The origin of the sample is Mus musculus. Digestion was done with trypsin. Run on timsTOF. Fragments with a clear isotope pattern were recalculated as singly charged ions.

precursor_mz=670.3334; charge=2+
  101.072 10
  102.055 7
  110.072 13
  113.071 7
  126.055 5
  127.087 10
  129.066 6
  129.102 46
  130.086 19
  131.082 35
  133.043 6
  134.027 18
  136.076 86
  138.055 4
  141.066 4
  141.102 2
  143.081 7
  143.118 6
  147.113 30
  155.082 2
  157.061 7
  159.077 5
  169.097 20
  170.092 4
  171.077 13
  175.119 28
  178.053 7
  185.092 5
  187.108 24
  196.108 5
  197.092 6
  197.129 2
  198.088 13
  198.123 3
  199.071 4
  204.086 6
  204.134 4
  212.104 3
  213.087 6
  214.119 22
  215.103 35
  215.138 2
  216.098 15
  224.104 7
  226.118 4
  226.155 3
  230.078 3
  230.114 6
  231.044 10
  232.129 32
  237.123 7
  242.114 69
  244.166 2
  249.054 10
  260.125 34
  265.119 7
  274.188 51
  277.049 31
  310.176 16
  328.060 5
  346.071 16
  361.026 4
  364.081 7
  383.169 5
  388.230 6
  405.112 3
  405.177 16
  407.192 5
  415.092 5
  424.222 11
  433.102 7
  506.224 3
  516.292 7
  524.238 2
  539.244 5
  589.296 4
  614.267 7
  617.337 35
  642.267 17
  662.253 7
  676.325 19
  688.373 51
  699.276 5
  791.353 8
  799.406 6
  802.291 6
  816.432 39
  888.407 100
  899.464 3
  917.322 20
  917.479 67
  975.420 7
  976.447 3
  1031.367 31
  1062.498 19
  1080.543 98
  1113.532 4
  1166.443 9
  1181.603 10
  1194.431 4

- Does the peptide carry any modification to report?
  Yes, the peptide has carbamidomethylation on the N-terminus.

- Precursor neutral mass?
  1338.652 Da; that is (m/z − 1.00728) times 2.

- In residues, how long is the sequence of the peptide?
  11 residues long.

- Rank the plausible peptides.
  {"[+57.0215]-TTYTQATQNVR": "high"}

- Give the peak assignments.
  {"y1": 175.119, "y2": 274.188, "y3": 388.230, "y4": 516.292, "y5": 617.337, "y6": 688.373, "y7": 816.432, "y8": 917.479, "y9": 1080.543, "b1": 159.077, "b2": 260.125, "b4": 524.238, "y7-17": 799.406, "y8-18": 899.464, "b2-18": 242.114, "b3-18": 405.177, "b4-18": 506.224, "a1": 131.082, "a2": 232.129, "internal TQ-18": 212.104, "internal NV": 214.119, "internal TQ": 230.114, "internal TY-28": 237.123, "internal TY": 265.119, "Q immonium": 101.072, "Y immonium": 136.076}

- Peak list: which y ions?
  y1, y2, y3, y4, y5, y6, y7, y8 and y9.

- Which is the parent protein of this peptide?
  Pancreatic triacylglycerol lipase (Pnlip, Q6P8U6), residues 129 to 139; the same sequence is also encoded elsewhere (other genes: 1).

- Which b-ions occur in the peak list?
  b1, b2 and b4.